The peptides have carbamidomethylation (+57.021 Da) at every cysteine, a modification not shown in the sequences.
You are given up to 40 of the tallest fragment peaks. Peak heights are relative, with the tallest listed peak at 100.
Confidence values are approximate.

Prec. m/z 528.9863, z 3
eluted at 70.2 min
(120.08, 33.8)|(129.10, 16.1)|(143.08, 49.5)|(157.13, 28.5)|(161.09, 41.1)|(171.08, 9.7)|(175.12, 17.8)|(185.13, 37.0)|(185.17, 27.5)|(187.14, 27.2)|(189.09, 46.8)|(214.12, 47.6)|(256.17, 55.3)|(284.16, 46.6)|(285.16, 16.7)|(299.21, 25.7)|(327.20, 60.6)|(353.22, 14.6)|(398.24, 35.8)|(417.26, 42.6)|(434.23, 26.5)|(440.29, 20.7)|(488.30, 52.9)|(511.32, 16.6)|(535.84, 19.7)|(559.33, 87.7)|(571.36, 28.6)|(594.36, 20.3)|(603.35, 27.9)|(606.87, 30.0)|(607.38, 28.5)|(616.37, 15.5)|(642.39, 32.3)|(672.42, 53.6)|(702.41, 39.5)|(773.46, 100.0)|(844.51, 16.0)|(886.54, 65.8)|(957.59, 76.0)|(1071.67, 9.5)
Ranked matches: {"STIAAALALTLAAGGRK": "confident"}
Mods: none
Elemental formula: C69H125N21O21
Error: +0.7 ppm
Bond coverage: 12 of 16
Source protein: ATPase BagA (bagA, P9WKX5)
Protein positions: 35-51
Order not fixed by the main ion series: S1-T2, G14-K17
Annotation: 129.10 (y1-H2O); 143.08 (AA internal); 157.13 (IA-CO internal); 161.09 (a2); 171.08 (b2-H2O); 185.13 (IA internal); 189.09 (b2); 214.12 (AAA internal); 256.17 (IAA internal); 284.16 (b3-H2O); 285.16 (b3-H2O iso1); 327.20 (IAAA internal); 417.26 (y4); 488.30 (y5); 535.84 (y11²⁺); 559.33 (y6); 571.36 (y12²⁺); 606.87 (y13²⁺); 607.38 (y13²⁺ iso1); 642.39 (y14²⁺); 672.42 (y7); 773.46 (y8); 886.54 (y9); 957.59 (y10)

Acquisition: Sampled organism(s): Mycobacterium tuberculosis TBR27. Digest: trypsin. Recorded on Q Exactive.